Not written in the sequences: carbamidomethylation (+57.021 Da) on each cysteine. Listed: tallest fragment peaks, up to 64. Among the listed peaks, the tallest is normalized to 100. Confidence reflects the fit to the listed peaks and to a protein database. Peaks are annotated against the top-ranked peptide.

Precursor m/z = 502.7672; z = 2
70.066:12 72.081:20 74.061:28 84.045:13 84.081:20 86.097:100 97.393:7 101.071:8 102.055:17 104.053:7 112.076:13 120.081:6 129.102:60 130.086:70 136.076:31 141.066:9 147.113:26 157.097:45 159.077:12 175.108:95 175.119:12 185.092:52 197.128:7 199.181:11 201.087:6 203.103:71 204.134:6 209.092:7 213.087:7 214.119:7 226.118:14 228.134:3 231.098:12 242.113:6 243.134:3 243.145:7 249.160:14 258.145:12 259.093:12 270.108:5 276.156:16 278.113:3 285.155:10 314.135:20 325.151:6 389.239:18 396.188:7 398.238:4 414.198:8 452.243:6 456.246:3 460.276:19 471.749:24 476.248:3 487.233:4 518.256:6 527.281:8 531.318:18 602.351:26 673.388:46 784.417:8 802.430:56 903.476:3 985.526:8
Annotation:
- 74.06: a(1)
- 84.05: imm. E-H2O
- 84.08: imm. K-NH3
- 86.10: imm. L/I
- 102.06: imm. E
- 129.10: y(1)-H2O
- 130.09: y(1)-NH3
- 147.11: y(1)
- 175.11: a(2)
- 185.09: b(2)-H2O
- 201.09: int EA
- 203.10: b(2)
- 213.09: int TE-H2O
- 214.12: int AAA
- 231.10: int TE
- 243.13: int LE
- 258.15: y(2)-H2O
- 276.16: y(2)
- 285.16: int AAAA
- 314.14: b(3)-H2O
- 389.24: y(3)
- 452.24: y(9)++
- 460.28: y(4)
- 531.32: y(5)
- 602.35: y(6)
- 673.39: y(7)
- 784.42: y(8)-H2O
- 802.43: y(8)
- 903.48: y(9)
Candidate peptides:
- TTEAAAALEK - high
Calculated monoisotopic mass: 1003.5186 Da
Precursor mass error: +1.3 ppm
Explained intensity: 70%

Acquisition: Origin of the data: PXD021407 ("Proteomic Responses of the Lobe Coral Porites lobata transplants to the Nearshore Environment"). Derived from Porites lobata. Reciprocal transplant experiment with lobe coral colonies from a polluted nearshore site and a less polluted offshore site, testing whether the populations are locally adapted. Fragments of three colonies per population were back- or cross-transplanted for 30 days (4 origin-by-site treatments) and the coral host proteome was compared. Proteins were proteolysed with trypsin. Mass spectrometer Q Exactive, fragmentation HCD.